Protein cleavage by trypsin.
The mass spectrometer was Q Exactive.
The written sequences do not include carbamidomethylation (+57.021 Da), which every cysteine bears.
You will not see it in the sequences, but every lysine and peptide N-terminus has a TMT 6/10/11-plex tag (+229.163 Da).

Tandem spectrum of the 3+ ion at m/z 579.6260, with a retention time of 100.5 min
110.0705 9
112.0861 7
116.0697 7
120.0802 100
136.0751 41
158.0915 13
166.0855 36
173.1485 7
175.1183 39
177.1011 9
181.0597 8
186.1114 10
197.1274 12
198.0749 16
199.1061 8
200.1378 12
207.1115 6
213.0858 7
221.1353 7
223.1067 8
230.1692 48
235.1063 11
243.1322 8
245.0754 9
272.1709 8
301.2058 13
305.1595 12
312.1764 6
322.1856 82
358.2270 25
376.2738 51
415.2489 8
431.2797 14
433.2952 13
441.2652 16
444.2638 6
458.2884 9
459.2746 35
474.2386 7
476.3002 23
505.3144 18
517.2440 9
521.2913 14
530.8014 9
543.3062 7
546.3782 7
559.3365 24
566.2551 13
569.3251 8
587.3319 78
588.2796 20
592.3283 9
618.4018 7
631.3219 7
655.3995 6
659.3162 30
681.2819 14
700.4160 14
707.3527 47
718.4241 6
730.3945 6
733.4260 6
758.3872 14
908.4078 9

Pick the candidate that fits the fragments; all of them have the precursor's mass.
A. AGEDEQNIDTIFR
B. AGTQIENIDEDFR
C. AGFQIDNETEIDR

Choose B, AGTQIENIDEDFR. Matching the b and y ions to the spectrum gives 4 for A, 10 for B and 3 for C.

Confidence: 99%
Identified fragments: R-NH3 immonium = 112.0861, F immonium = 120.0802, y1-NH3 = 158.0915, y1 = 175.1183, whole tag = 230.1692, internal-IE = 243.1322, internal-DE = 245.0754, b1 = 301.2058, y2-NH3 = 305.1595, y2 = 322.1856, b2 = 358.2270, a3 = 431.2797, b3-H2O = 441.2652, b3 = 459.2746, a4 = 559.3365, y4 = 566.2551, b4-H2O = 569.3251, b4 = 587.3319, y5 = 681.2819, b5 = 700.4160, y7 = 908.4078